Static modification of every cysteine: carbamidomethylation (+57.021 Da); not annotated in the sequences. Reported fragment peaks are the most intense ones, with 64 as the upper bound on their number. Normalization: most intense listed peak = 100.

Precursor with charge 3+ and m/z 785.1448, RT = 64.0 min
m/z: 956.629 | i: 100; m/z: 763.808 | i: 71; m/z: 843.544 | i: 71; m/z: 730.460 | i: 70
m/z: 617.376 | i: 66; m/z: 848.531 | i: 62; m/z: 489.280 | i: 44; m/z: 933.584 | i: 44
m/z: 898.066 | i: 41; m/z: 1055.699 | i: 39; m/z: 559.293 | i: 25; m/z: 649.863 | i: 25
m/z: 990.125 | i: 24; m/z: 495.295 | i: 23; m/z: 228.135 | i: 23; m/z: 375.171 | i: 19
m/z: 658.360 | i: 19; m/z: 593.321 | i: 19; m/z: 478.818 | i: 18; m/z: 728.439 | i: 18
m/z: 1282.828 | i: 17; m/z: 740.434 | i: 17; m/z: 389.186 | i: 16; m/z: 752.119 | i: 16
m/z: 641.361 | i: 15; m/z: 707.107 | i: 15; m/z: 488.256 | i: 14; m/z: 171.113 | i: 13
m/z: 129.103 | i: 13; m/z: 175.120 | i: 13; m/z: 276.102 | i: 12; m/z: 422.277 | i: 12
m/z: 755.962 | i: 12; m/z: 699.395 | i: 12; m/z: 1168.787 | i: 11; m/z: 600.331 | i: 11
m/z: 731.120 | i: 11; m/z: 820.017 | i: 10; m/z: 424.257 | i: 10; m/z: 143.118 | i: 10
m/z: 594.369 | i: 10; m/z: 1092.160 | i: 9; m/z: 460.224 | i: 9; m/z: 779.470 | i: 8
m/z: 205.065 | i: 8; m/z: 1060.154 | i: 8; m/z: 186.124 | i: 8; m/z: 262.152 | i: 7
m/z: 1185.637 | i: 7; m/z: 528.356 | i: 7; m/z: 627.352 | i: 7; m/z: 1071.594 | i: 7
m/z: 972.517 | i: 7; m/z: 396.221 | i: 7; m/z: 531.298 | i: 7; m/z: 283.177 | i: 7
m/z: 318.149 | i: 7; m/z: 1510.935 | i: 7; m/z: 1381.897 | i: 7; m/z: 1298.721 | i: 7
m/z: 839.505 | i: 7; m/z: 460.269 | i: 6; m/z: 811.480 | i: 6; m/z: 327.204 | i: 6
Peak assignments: 956.629 y(8), 763.808 precursor-CH4SO^3+, 843.544 y(7), 730.460 y(6), 617.376 y(5), 848.531 y(15)^2+, 489.280 y(4), 933.584 y(17)^2+, 898.066 y(16)^2+, 1055.699 y(9), 559.293 b(6), 649.863 b(13)^2+, 990.125 y(18)^2+, 495.295 b(6)-CH4SO, 228.135 b(3), 375.171 b(4), 658.360 b(7), 593.321 b(12)^2+, 478.818 y(8)^2+, 728.439 y(20)^3+, 1282.828 y(11), 389.186 internal AGM[+15.9949]L, 752.119 y(21)^3+, 488.256 b(5), 171.113 b(2), 175.120 y(1), 276.102 internal AGM[+15.9949], 422.277 y(7)^2+, 699.395 b(14)^2+, 1168.787 y(10), 820.017 y(14)^2+, 424.257 b(5)-CH4SO, 143.118 a(2), 1092.160 y(20)^2+, 779.470 precursor-NH3^3+, 205.065 internal GM[+15.9949], 1060.154 y(20)-CH4SO^2+, 186.124 internal GK, 262.152 y(2), 1185.637 b(12), 528.356 y(9)^2+, 1071.594 b(11), 972.517 b(10), 531.298 a(6), 318.149 internal GM[+15.9949]L, 1510.935 y(13), 1381.897 y(12), 1298.721 b(13), 327.204 internal VNL
Proposed sequence: VAGM[+15.9949]LAVGKEVNLVLLLKNLSR, probability 0.99
Modifications: oxidation on M4; Chemical formula: C105H189N29O29S; Calculated monoisotopic mass: 2352.3927 Da; Share of listed intensity explained: 88%; Bonds covered: 20 of 21; From protein: Protein-glutamine gamma-glutamyltransferase E (TGM3, Q08188); Residues: 489-510; Order taken from the database: N19-L20

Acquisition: organism=Homo sapiens. Proteins were digested with trypsin. For these spectra the fragmentation method was HCD.